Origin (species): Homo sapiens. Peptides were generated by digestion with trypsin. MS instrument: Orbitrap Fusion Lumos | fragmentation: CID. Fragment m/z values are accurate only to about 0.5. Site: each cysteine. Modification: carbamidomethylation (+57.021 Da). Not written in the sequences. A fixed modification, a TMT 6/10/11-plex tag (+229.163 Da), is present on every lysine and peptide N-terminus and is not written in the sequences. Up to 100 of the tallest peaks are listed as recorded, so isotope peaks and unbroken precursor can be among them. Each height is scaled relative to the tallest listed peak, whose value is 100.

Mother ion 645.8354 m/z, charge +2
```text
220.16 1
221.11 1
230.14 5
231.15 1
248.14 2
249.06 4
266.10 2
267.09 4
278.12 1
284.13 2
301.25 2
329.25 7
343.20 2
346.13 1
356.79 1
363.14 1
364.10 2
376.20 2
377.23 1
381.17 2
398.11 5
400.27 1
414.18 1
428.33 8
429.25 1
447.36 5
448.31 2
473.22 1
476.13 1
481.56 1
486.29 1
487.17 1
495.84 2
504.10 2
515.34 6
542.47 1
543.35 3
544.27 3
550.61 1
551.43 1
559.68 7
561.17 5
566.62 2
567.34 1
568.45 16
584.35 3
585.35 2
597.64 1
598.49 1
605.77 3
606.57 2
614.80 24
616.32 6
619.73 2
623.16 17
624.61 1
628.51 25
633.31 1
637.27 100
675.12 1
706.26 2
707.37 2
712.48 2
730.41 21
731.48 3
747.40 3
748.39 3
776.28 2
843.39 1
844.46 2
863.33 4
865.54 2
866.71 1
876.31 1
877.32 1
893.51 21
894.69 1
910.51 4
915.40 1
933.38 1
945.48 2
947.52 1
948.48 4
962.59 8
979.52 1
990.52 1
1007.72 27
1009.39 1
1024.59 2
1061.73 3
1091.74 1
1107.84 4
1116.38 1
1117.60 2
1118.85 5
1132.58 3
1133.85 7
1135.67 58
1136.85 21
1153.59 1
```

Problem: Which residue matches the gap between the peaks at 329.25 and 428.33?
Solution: Gap 99.08: valine (V), residue mass 99.07.

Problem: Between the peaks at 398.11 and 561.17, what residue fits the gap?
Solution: The step is 163.06; tyrosine (Y) has residue mass 163.06 and matches it.

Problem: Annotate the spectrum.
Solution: y3 = 398.11, y4 = 561.17, y7 = 863.33, y8 = 962.59, b1 = 329.25, b2 = 428.33, b3 = 515.34, b4 = 616.32, b5 = 730.41, b6 = 893.51, b7 = 1007.72, b8 = 1135.67, y2-18 = 266.10, y2-17 = 267.09, b8-18 = 1117.60, a6 = 865.54, precursor-18(2+) = 637.27, b2 13C = 429.25, b5 13C = 731.48, b6 13C = 894.69, b8 13C = 1136.85

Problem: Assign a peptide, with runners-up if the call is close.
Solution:
* VVSTNYNQH, very high, 99%

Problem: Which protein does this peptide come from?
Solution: Neutrophil gelatinase-associated lipocalin (LCN2, P80188), residues 130 to 138.